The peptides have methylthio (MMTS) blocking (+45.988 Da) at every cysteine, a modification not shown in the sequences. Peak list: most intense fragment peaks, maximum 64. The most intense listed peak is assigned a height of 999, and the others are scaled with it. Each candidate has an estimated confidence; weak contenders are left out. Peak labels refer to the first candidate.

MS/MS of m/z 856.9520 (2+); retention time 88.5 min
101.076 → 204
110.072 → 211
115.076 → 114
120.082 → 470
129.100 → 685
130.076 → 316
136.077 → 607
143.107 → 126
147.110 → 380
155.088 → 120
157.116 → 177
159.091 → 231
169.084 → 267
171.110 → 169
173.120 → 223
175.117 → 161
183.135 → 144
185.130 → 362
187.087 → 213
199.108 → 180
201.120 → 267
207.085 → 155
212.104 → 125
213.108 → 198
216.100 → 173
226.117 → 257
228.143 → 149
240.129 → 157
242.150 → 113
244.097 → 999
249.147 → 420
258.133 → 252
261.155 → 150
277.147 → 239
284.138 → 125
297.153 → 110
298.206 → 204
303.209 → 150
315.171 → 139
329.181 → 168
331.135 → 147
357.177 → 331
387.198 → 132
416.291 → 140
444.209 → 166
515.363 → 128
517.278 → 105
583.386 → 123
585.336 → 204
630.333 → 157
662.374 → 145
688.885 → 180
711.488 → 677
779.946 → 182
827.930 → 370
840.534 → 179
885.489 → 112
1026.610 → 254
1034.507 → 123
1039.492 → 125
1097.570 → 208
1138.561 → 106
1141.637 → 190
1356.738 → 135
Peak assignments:
m/z 147.11: y1+ +K
m/z 303.21: y2+ +R
m/z 416.29: y3+ +I
m/z 515.36: y4+ +V
m/z 711.49: y6+ +PV
m/z 840.53: y7+ +E
m/z 1026.61: y8+ +W
m/z 1141.64: y9+ +D
m/z 1356.74: y11+ +SQ
m/z 244.10: b3+ +[Acetyl]-SGG
m/z 357.18: b4+ +L
m/z 444.21: b5+ +S
m/z 216.10: a3+
m/z 329.18: a4+
m/z 159.09: imm(W)
Potential peptides:
#1 [Acetyl]-SGGLSQDWEPVVIRK: 99%
Modifications: acetylation on the N-terminus | Mass error: +0.1 ppm | Intensity explained: 30% | Bonds covered: 11 of 14 | Protein match: HTH cro/C1-type domain-containing protein (KY290_032199, A0ABQ7UBG3) | Position in protein: 2-16 | Observed mass: 1711.889 Da | Residues whose order the peaks leave open: S1-G3, P10-V11

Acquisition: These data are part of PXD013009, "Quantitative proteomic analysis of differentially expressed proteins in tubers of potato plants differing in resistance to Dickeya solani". The sample analysed here came from Solanum tuberosum. Sample conditions: material: tuber tissue. Proteins were proteolysed with trypsin. Source instrument: Q Exactive.